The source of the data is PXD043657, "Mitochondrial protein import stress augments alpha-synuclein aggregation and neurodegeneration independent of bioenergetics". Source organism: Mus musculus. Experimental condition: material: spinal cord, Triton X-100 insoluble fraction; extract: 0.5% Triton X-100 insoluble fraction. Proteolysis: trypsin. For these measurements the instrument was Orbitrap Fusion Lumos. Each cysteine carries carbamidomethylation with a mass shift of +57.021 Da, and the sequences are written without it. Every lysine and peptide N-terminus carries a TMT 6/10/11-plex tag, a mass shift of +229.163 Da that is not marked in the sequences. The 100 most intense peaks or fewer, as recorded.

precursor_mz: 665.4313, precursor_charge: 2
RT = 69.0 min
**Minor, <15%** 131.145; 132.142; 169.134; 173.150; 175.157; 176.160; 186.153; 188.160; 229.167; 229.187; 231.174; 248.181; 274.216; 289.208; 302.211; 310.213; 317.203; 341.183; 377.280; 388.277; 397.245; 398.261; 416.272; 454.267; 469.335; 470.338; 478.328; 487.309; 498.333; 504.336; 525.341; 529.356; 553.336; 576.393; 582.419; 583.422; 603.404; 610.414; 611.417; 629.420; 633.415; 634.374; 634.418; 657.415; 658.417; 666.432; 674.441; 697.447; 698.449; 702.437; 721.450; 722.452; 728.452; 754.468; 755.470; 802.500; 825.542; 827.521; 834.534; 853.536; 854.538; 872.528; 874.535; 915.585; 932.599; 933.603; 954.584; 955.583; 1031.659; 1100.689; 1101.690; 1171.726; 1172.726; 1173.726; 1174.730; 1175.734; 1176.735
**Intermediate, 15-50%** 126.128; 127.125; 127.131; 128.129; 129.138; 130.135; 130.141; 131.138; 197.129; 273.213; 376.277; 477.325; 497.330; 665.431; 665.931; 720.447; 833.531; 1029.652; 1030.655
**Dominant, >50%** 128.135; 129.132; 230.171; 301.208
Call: APVISGVTK
Confidence: very high
Mods: only the fixed ones
Explained intensity: 85%
Bond coverage: 8 of 8
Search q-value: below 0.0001
Protein match: Tubulin polymerization-promoting protein (Tppp, Q7TQD2)
Residues: 147-155
Organism: Mus musculus
Neutral mass: 1328.848 Da
Assigned peaks:
| m/z | ion |
|---|---|
| 126.128 | reporter |
| 127.125 | reporter |
| 127.131 | reporter |
| 128.129 | reporter |
| 128.135 | reporter |
| 129.132 | reporter |
| 129.138 | reporter |
| 130.135 | reporter |
| 130.141 | reporter |
| 131.138 | reporter |
| 131.145 | reporter |
| 132.142 | reporter M+1 |
| 169.134 | PV-CO internal |
| 197.129 | PV internal |
| 230.171 | intact tag |
| 231.174 | intact tag M+1 |
| 273.213 | a1 |
| 274.216 | a1 M+1 |
| 301.208 | b1 |
| 302.211 | b1 M+1 |
| 310.213 | PVI internal |
| 376.277 | y1 |
| 377.280 | y1 M+1 |
| 397.245 | PVIS internal |
| 398.261 | b2 |
| 454.267 | PVISG internal |
| 469.335 | a3 |
| 470.338 | a3 M+1 |
| 477.325 | y2 |
| 478.328 | y2 M+1 |
| 497.330 | b3 |
| 498.333 | b3 M+1 |
| 553.336 | PVISGV internal |
| 576.393 | y3 |
| 582.419 | a4 |
| 583.422 | a4 M+1 |
| 610.414 | b4 |
| 611.417 | b4 M+1 |
| 633.415 | y4 |
| 634.418 | y4 M+1 |
| 665.431 | parent^2 |
| 665.931 | parent^2 M+1 |
| 666.432 | parent^2 M+2 |
| 697.447 | b5 |
| 698.449 | b5 M+1 |
| 702.437 | y5-H2O |
| 720.447 | y5 |
| 721.450 | y5 M+1 |
| 722.452 | y5 M+2 |
| 754.468 | b6 |
| 755.470 | b6 M+1 |
| 825.542 | a7 |
| 833.531 | y6 |
| 834.534 | y6 M+1 |
| 853.536 | b7 |
| 854.538 | b7 M+1 |
| 932.599 | y7 |
| 933.603 | y7 M+1 |
| 954.584 | b8 |
| 1029.652 | y8 |
| 1030.655 | y8 M+1 |
| 1031.659 | y8 M+2 |
Looks chimeric with: SVLQAVQK [z=2] - b2 416.272, y2 504.336, b3 529.356, y3 603.404, b4 657.415, y4 674.441, b5 728.452, y5 802.500, b6 827.521, y6 915.585, b7 955.583